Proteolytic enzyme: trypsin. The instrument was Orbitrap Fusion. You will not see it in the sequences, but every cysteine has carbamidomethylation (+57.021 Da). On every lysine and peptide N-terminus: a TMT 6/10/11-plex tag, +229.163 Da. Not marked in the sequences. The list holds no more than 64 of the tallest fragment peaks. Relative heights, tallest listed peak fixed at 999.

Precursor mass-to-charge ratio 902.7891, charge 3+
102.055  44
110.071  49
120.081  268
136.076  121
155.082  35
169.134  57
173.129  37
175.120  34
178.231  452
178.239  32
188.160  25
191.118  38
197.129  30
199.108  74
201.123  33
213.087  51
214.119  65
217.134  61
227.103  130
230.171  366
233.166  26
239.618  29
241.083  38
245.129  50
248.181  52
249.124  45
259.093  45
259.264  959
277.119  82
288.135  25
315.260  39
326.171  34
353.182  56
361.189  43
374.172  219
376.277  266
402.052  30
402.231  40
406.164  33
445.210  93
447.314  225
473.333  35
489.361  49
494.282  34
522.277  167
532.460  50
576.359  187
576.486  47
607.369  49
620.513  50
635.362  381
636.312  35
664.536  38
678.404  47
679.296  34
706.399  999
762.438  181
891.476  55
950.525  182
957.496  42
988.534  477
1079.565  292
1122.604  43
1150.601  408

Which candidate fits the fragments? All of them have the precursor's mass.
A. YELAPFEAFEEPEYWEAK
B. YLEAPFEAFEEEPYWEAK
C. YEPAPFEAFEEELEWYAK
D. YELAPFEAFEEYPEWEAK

D, sequence YELAPFEAFEEYPEWEAK. Matched b and y fragment ions: 10 for A, 9 for B, 3 for C and 12 for D.

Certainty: 0.90
Annotation:
376.277: y1
447.314: y2
576.359: y3
762.438: y4
891.476: y5
988.534: y6
522.277: b2
635.362: b3
706.399: b4
950.525: b6
1079.565: b7
1150.601: b8
494.282: a2
607.369: a3
678.404: a4
1122.604: a8
199.108: internal PE-CO
217.134: internal PF-CO
227.103: internal PE
241.083: internal EE-H2O
245.129: internal PF
249.124: internal FE-CO
259.093: internal EE
277.119: internal FE
374.172: internal PFE
406.164: internal FEE
445.210: internal APFE
102.055: imm E
120.081: imm F
136.076: imm Y
230.171: cleaved tag